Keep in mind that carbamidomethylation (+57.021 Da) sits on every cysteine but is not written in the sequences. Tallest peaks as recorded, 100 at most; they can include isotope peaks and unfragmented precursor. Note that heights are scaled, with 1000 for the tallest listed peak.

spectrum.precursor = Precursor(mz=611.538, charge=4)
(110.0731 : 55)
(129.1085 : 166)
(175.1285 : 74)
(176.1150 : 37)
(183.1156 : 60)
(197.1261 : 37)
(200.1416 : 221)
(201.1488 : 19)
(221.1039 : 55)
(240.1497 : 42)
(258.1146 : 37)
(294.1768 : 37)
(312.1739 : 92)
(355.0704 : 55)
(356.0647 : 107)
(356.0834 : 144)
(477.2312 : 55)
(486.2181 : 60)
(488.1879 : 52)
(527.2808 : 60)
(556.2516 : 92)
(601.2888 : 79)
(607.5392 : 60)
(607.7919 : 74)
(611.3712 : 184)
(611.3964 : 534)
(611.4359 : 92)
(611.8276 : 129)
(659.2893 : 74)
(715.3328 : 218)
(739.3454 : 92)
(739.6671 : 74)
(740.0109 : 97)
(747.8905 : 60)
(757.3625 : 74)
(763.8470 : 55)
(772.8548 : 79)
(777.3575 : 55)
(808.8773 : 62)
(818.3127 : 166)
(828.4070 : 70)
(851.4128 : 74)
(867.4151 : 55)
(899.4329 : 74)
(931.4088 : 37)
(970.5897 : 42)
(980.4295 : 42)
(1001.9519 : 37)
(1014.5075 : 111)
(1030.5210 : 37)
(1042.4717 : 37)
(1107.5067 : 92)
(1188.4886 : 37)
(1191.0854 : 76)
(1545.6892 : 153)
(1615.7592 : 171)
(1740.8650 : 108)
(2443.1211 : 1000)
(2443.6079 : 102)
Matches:
- NLKEDDLADLKQELDM[Oxidation]DEHR [secure, 99%]
Mods: oxidation on M16 | Cleavages seen: 12 of 19 | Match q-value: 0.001 | Precursor neutral mass: 2442.123 Da | Order taken from the database: N1-L2, K3-D6, L10-K11, Q12-E13, H19-R20
Assignments: [(2443.1211, "prec"), (200.1416, "a_2"), (715.3328, "b_6"), (1615.7592, "y_13"), (818.3127, "y_6"), (1014.5075, "b_9"), (1740.8650, "b_15"), (740.0109, "y_18^3+ M+2"), (312.1739, "y_2"), (556.2516, "y_4"), (739.3454, "y_18^3+"), (772.8548, "y_12^2+"), (739.6671, "y_18^3+ M+1"), (899.4329, "b_8"), (828.4070, "b_7"), (486.2181, "internal QELD"), (747.8905, "b_13-H2O^2+"), (110.0731, "imm H"), (477.2312, "y_11^3+"), (763.8470, "y_12-H2O^2+"), (931.4088, "y_7"), (1001.9519, "b_17^2+"), (1188.4886, "y_9"), (201.1488, "a_2 M+1")]

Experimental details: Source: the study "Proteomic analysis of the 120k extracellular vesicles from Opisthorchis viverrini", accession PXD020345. The sample derives from Opisthorchis viverrini. The study characterises the proteome of purified 120k extracellular vesicles secreted by adult Opisthorchis viverrini liver flukes. The vesicles were split by sequential extraction into surface peptides released by trypsin shaving, intravesicular cargo proteins and membrane proteins. Cargo and membrane proteins were each run on a gel and cut into five slices. Sample conditions: material: 120k extracellular vesicles from adult worm excretory/secretory products; medium: RPMI 1640 with 1% glucose; extract: intravesicular cargo proteins (sonication release); fraction: gel slice 1. Proteins were proteolysed with trypsin. Recorded on TripleTOF 6600.